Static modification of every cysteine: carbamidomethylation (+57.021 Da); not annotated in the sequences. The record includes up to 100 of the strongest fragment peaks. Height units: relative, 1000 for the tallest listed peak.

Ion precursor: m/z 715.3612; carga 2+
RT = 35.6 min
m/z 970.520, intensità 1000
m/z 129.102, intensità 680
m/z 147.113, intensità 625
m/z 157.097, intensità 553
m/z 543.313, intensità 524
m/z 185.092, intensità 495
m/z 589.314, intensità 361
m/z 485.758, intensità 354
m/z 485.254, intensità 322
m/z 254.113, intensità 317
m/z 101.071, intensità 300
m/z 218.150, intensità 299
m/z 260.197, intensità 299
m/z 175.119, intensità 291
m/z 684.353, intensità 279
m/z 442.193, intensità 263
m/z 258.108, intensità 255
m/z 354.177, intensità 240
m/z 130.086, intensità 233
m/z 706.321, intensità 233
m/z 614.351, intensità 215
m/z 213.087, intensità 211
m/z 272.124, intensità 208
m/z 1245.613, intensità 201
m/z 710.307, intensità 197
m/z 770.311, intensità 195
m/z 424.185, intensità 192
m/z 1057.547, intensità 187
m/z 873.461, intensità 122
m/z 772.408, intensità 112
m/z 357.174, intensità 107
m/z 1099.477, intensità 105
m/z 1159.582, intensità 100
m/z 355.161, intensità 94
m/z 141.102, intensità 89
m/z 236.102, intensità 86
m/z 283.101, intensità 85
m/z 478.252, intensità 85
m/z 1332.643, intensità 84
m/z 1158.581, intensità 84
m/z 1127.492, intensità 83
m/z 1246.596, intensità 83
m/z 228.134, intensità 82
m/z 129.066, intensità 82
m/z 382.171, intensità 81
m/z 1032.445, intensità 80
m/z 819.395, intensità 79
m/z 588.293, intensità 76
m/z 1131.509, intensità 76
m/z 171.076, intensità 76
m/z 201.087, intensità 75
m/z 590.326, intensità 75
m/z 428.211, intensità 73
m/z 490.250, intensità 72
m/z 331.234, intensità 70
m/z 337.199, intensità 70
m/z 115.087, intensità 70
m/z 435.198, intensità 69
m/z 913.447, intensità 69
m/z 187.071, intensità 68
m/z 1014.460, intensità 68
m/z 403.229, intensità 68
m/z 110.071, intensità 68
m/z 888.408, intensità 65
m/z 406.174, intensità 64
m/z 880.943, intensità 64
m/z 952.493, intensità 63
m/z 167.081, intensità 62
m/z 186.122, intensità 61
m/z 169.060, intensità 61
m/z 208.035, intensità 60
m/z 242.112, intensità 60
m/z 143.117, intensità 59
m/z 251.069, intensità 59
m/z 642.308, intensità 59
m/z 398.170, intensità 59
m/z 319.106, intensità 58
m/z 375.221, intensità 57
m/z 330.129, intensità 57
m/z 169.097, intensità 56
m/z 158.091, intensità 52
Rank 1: PSSTSPTGTAPDIAK - 99%
Elemental formula: C60H100N16O24
Monoisotopic mass: 1428.7096 Da
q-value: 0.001
Order not fixed by the main ion series: G8-T9, P11-D12
Fragment matches:
129.102  y1-H2O
130.086  y1-NH3
141.102  int(AP-CO)
147.113  y1
157.097  a2
167.081  b2-H2O
169.097  int(AP)
185.092  b2
213.087  int(PD)
218.150  y2
254.113  b3-H2O
272.124  b3
331.234  y3
355.161  b4-H2O
357.174  int(PTGT)
428.211  int(PTGTA)
442.193  b5-H2O
485.758  y10²⁺
543.313  y5
614.351  y6
772.408  y8
873.461  y9
952.493  y10-H2O
970.520  y10
1057.547  y11
1099.477  b12
1158.581  y12
1159.582  y12 isotope
1245.613  y13
1332.643  y14

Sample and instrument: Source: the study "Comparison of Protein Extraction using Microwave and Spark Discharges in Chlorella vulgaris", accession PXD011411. Species: Chlorella vulgaris. Sample details: material: whole cells; treatment: spark discharge; extract: pellet; time: directly processed. The peptides result from digestion with trypsin. Instrument = Q Exactive; fragmentation = HCD.